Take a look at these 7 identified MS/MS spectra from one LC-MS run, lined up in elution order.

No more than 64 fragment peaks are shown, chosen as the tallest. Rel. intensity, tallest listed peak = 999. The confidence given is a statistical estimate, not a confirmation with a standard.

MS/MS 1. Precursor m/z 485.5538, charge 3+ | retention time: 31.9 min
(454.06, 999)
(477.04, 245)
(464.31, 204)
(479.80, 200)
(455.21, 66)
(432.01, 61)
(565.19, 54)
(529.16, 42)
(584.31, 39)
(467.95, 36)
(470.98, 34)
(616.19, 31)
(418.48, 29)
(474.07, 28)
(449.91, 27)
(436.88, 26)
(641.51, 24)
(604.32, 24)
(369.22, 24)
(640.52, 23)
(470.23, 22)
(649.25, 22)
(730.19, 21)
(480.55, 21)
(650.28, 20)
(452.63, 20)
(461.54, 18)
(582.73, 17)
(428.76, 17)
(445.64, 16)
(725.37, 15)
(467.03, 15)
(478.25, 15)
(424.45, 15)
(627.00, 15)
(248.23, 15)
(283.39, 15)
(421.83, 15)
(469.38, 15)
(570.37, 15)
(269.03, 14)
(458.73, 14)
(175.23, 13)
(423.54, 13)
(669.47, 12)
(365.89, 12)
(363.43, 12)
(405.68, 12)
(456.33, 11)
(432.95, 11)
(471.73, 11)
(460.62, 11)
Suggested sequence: [+229.1629]-STFC[+57.0215]NSC[+57.0215]GHR
Match confidence: 90%
Other candidates: none
PTMs: a TMT 6/10/11-plex tag on the N-terminus, carbamidomethylation on C4 and carbamidomethylation on C7
Molecular formula: C55[13C]4H92N19[15N]O19S2
Error: +0.1 ppm
Cleavages seen: 5 of 9
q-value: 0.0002
Fragment ions: {"y3": 369.22, "p-18^3": 479.80, "y4": 529.16, "b3": 565.19, "y5": 616.19, "y6": 730.19}

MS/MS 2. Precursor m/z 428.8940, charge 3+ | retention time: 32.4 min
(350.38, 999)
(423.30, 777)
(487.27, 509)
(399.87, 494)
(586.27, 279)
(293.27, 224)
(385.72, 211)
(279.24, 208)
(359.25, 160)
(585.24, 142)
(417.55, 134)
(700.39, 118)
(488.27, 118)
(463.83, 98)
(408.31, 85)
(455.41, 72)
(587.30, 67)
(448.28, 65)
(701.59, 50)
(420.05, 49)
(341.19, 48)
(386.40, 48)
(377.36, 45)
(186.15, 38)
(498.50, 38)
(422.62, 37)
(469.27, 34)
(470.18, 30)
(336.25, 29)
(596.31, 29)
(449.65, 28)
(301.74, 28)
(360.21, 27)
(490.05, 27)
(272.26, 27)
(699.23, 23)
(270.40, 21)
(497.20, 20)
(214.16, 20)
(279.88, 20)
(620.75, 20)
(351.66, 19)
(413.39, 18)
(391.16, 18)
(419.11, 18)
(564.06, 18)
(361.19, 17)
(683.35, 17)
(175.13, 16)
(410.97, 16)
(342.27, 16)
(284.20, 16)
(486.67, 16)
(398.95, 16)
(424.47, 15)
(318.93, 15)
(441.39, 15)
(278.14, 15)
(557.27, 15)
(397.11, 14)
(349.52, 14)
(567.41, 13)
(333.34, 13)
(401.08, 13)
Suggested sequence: [+229.1629]-MSHNVQSPR
Match confidence: 99%
Other candidates: none
PTMs: a TMT 6/10/11-plex tag on the N-terminus
Molecular formula: C50[13C]4H90N17[15N]O16S
Error: -0.4 ppm
Cleavages seen: 6 of 8
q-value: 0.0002
Fragment ions: {"y2": 272.26, "b3^2": 293.27, "b4^2": 350.38, "y3": 359.25, "y3 iso1": 360.21, "b5^2": 399.87, "p-18^3": 423.30, "b2": 448.28, "b6^2": 463.83, "y4-18": 469.27, "y4": 487.27, "y4 iso1": 488.27, "b3": 585.24, "y5": 586.27, "y5 iso1": 587.30, "y6": 700.39, "y6 iso1": 701.59}

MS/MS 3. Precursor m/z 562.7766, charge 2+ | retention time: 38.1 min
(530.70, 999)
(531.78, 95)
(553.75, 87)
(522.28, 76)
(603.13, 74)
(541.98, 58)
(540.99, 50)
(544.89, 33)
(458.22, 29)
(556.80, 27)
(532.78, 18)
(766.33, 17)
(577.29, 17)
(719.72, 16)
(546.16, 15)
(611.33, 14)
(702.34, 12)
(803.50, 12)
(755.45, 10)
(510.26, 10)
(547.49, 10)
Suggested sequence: [+229.1629]-EEDVTM[+15.9949]R
Match confidence: 90%
Other candidates: none
PTMs: a TMT 6/10/11-plex tag on the N-terminus and oxidation on M6
Molecular formula: C42[13C]4H78N11[15N]O18S
Error: +0.4 ppm
Cleavages seen: 1 of 6
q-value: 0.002
Fragment ions: {"y4": 522.28, "p-18^2": 553.75, "b3": 603.13}

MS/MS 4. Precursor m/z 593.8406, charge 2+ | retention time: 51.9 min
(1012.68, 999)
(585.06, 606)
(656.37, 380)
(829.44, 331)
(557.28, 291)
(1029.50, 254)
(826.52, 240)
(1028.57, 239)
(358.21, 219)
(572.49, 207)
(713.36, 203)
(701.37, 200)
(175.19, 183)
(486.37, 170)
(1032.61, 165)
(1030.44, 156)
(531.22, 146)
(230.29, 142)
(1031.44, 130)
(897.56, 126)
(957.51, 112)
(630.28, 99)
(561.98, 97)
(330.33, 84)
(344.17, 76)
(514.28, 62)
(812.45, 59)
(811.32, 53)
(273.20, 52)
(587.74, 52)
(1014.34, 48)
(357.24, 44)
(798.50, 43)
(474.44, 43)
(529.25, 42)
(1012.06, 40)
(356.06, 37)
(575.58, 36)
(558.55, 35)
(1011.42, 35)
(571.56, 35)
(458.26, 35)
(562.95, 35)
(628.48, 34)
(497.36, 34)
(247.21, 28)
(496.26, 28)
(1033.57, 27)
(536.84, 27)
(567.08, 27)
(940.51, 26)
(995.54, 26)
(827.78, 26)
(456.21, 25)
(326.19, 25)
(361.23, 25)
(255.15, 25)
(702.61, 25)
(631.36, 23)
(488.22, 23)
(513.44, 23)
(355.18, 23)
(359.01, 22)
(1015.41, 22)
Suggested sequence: [+229.1629]-QQAVGLADR
Match confidence: 99%
Other candidates: none
PTMs: a TMT 6/10/11-plex tag on the N-terminus
Molecular formula: C47[13C]4H88N15[15N]O16
Error: -0.2 ppm
Cleavages seen: 8 of 8
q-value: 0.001
Fragment ions: {"y1": 175.19, "y2-17": 273.20, "a1": 330.33, "y3-17": 344.17, "b1": 358.21, "y3": 361.23, "y4-18": 456.21, "a2": 458.26, "b2": 486.37, "y5-17": 514.28, "a3": 529.25, "y5": 531.22, "b3": 557.28, "p-18^2": 585.06, "y6": 630.28, "y6 iso1": 631.36, "b4": 656.37, "y7": 701.37, "b5": 713.36, "a6": 798.50, "y8-17": 812.45, "b6": 826.52, "y8": 829.44, "b7": 897.56, "b8-17": 995.54, "b8": 1012.68}

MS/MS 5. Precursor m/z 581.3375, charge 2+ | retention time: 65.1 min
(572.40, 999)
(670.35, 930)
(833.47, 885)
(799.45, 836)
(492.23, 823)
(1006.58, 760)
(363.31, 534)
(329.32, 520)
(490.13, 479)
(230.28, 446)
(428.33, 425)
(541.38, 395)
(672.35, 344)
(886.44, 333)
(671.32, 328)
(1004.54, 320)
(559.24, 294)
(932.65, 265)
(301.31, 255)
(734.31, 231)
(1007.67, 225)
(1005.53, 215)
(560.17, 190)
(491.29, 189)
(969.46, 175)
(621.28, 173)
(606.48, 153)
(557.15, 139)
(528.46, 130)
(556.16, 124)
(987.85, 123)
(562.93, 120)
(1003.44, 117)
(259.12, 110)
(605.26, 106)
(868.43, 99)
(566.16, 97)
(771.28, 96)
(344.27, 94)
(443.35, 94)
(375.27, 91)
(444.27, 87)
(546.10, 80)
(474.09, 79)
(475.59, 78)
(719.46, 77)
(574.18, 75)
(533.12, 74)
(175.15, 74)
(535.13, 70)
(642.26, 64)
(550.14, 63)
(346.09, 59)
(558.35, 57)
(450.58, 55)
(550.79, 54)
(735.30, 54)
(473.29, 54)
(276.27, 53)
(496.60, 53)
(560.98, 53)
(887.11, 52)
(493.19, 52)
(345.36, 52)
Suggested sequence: [+229.1629]-VVLEESTR
Match confidence: 99%
Other candidates: none
PTMs: a TMT 6/10/11-plex tag on the N-terminus
Molecular formula: C47[13C]4H89N12[15N]O17
Error: +0.0 ppm
Cleavages seen: 7 of 7
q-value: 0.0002
Fragment ions: {"y1": 175.15, "y2-17": 259.12, "y2": 276.27, "a1": 301.31, "b1": 329.32, "y3-17": 346.09, "y3": 363.31, "b2": 428.33, "y4": 492.23, "y4 iso1": 493.19, "b3": 541.38, "p-18^2": 572.40, "y5": 621.28, "b4": 670.35, "b4 iso1": 671.32, "y6": 734.31, "y6 iso1": 735.30, "b5": 799.45, "y7": 833.47, "b6-18": 868.43, "b6": 886.44, "b7-18": 969.46}

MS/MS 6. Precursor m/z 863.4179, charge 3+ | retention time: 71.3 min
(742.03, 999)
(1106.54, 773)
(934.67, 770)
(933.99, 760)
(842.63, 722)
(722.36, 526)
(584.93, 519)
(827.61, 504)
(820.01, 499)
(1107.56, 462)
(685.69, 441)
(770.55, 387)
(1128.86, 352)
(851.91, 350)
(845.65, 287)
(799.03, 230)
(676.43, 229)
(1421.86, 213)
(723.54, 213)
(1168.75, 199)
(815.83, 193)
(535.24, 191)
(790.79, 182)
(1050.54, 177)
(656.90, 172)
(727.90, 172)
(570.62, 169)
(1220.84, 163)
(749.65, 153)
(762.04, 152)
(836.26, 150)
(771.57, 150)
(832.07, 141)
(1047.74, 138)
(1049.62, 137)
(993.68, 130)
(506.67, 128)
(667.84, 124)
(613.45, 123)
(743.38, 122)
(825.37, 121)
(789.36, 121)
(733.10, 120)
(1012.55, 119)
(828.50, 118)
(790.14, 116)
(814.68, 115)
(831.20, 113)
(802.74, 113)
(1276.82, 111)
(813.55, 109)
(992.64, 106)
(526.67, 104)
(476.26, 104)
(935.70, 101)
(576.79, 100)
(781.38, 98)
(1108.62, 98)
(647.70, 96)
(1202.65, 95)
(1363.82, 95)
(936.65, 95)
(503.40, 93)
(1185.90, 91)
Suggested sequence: [+229.1629]-HTPM[+15.9949]DNAGVGSGIGGGGRPEYNSI
Match confidence: 99%
Other candidates: none
PTMs: a TMT 6/10/11-plex tag on the N-terminus and oxidation on M4
Molecular formula: C105[13C]4H171N32[15N]O38S
Error: +1.2 ppm
Cleavages seen: 13 of 23
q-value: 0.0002
Fragment ions: {"b8^2": 535.24, "b9^2": 584.93, "b10^2": 613.45, "b11^2": 656.90, "b12-18^2": 676.43, "b12^2": 685.69, "y6": 722.36, "y6 iso1": 723.54, "b13-18^2": 733.10, "b13^2": 742.03, "b14^2": 770.55, "y17^2": 789.36, "b15^2": 799.03, "b23^3": 820.01, "b16^2 or b5": 827.61, "b18^2": 933.99, "y9": 992.64, "b7 or y21^2": 1012.55, "y10": 1049.62, "y11": 1106.54, "y11 iso1": 1107.56, "b21^2": 1128.86, "b9": 1168.75, "b22^2": 1185.90, "y13": 1276.82, "y14": 1363.82}

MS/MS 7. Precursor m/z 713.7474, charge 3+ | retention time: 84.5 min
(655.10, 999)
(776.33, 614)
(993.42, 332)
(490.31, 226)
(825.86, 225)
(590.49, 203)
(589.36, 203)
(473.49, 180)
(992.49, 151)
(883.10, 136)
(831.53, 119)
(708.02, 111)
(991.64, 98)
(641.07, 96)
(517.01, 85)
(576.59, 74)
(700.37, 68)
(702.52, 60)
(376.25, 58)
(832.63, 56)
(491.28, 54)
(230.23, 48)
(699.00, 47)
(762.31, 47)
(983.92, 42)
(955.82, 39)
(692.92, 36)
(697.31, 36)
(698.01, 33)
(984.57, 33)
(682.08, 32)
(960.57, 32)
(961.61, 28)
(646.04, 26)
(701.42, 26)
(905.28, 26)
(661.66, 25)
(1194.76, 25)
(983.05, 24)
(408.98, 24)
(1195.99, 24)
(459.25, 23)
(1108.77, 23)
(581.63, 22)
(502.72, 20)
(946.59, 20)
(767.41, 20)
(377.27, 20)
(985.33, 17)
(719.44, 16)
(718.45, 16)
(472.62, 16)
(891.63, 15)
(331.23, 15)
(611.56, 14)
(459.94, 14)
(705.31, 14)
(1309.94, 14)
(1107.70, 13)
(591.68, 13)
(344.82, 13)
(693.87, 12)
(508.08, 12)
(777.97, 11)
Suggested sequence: [+229.1629]-TK[+229.1629]QESFEIEVNK[+229.1629]
Match confidence: 99%
Other candidates: none
PTMs: a TMT 6/10/11-plex tag on the N-terminus, a TMT 6/10/11-plex tag on K2 and a TMT 6/10/11-plex tag on K12
Molecular formula: C87[13C]12H162N19[15N]3O29
Error: +0.6 ppm
Cleavages seen: 9 of 11
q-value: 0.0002
Fragment ions: {"b1": 331.23, "y1": 376.25, "y1 iso1": 377.27, "b3^2": 408.98, "b4^2": 473.49, "y2": 490.31, "y2 iso1": 491.28, "b5^2": 517.01, "y3": 589.36, "b6^2": 590.49, "b7-18^2": 646.04, "b7^2": 655.10, "y4-18": 700.37, "b8-18^2": 702.52, "p-18^3": 708.02, "b9^2": 776.33, "b10^2": 825.86, "y5": 831.53, "y5 iso1": 832.63, "y11^2": 905.28, "y6": 960.57, "y7": 1107.70, "y8": 1194.76}

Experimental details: The biological source of the sample is Paratrimastix pyriformis. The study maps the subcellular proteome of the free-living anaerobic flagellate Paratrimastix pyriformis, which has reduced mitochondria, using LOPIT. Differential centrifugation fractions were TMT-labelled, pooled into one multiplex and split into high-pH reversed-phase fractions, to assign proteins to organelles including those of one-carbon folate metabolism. Experimental condition: material: cells; tmt channels: differential centrifugation subcellular fractions (LOPIT). Proteolysis was carried out with trypsin. For these measurements the instrument was Orbitrap Fusion and fragmentation was done by CID. MS2 resolution: low (0.5 m/z tolerance).